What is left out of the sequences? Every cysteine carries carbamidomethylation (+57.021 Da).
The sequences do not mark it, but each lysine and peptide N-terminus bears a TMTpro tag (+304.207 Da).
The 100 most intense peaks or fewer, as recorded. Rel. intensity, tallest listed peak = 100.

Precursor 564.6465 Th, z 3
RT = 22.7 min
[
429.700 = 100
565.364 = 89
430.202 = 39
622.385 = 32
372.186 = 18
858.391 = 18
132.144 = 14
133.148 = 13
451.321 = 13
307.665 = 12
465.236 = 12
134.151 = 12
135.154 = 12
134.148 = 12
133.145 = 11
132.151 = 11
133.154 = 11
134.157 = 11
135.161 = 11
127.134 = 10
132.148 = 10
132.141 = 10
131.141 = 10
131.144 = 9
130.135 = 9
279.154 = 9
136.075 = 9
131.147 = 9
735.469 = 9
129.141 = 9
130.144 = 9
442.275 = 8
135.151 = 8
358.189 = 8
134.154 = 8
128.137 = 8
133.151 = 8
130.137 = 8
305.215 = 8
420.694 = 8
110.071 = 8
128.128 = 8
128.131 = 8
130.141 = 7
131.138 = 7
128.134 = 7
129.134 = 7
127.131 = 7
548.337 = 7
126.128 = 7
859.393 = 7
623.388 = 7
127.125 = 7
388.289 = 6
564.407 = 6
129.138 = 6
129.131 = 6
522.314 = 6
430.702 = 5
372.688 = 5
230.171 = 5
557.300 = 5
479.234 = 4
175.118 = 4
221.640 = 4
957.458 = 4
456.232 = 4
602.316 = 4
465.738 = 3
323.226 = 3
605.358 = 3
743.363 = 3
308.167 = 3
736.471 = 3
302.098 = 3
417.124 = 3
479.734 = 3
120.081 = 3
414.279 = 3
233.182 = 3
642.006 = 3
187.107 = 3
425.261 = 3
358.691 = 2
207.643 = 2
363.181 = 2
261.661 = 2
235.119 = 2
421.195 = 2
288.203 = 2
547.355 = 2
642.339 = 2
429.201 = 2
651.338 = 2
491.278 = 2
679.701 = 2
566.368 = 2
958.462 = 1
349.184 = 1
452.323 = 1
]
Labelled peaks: {"429.700": "b5++", "430.202": "b5++ iso1", "622.385": "y3", "372.186": "b4++", "858.391": "b5", "132.144": "tag reporter", "133.148": "tag reporter", "451.321": "y1", "307.665": "b3++", "134.151": "tag reporter", "135.154": "tag reporter", "134.148": "tag reporter", "133.145": "tag reporter", "132.151": "tag reporter", "133.154": "tag reporter", "134.157": "tag reporter", "135.161": "tag reporter", "127.134": "tag reporter", "132.148": "tag reporter", "132.141": "tag reporter", "131.141": "tag reporter", "131.144": "tag reporter", "130.135": "tag reporter", "279.154": "b2++", "131.147": "tag reporter", "735.469": "y4", "129.141": "tag reporter", "130.144": "tag reporter", "442.275": "b1", "135.151": "tag reporter", "134.154": "tag reporter", "128.137": "tag reporter", "133.151": "tag reporter", "130.137": "tag reporter", "305.215": "whole tag", "420.694": "b5-H2O++", "110.071": "immonium H", "128.128": "tag reporter", "128.131": "tag reporter", "130.141": "tag reporter", "131.138": "tag reporter", "128.134": "tag reporter", "129.134": "tag reporter", "127.131": "tag reporter", "548.337": "y2-NH3", "126.128": "tag reporter", "859.393": "b5 iso1", "623.388": "y3 iso1", "127.125": "tag reporter", "129.138": "tag reporter", "129.131": "tag reporter", "430.702": "b5++ iso2", "372.688": "b4++ iso1", "557.300": "b2", "479.234": "b6++", "221.640": "b1++", "957.458": "b6", "605.358": "y3-NH3", "743.363": "b4", "308.167": "b3++ iso1", "736.471": "y4 iso1", "302.098": "internal-DGE", "417.124": "internal-DGED", "479.734": "b6++ iso1", "414.279": "a1", "363.181": "b4-H2O++", "421.195": "b5-H2O++ iso1", "547.355": "y2-H2O", "958.462": "b6 iso1", "452.323": "y1 iso1"}
Candidate sequences: {"HDGEDVLGNK": 0.99}
Modifications: only the fixed ones
Calculated mass: 1690.9135 Da
Mass error: +2.4 ppm
Source protein: Bifunctional 3'-5' exonuclease/ATP-dependent helicase WRN (WRN, Q14191)
Observed mass: 1690.918 Da

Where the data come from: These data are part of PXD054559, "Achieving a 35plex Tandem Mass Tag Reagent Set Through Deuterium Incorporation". The sample analysed here came from Homo sapiens. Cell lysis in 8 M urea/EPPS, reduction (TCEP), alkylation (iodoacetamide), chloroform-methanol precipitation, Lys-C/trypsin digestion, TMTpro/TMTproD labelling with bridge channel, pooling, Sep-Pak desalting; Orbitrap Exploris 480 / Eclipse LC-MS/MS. The peptides result from digestion with trypsin. Which fragmentation method? HCD.